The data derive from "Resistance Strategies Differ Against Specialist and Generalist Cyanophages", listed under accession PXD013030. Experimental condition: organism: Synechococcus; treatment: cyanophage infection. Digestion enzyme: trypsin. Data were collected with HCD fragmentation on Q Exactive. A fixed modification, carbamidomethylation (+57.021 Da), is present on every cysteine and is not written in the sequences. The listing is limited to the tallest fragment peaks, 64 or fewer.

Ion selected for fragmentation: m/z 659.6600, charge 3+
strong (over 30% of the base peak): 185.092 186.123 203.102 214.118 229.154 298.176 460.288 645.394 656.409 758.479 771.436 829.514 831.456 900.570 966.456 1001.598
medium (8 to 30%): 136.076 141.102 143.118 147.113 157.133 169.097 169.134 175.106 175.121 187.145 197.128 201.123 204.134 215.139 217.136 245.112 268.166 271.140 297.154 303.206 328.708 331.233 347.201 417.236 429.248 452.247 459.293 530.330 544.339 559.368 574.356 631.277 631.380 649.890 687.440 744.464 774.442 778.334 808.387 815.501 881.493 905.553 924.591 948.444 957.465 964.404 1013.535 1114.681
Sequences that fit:
#1 MIQEEFADLEDPVLTAR 0.99
Modified residues: none | Theoretical neutral mass: 1975.9561 Da | Backbone bonds with an ion: 8 of 16 | Neutral mass: 1975.958 Da | Order not fixed by the main ion series: M1-E5, A7-D8, L9-E10, P12-V13, T15-A16
Identified fragments:
  175.12 y1
  347.20 y3
  460.29 y4
  656.41 y6
  328.71 y6^2+
  771.44 y7
  631.28 b5
  778.33 b6
  964.40 b8
  217.14 a2
Further peaks fit a co-eluting peptide: TTLTAAITNVLAK, charge 2, m/z 658.89; its peaks: y1 147.11, b2 203.10, y3 331.23, b4 417.24, y6 645.39, y7 758.48, y8 829.51, y10 1001.60, y11 1114.68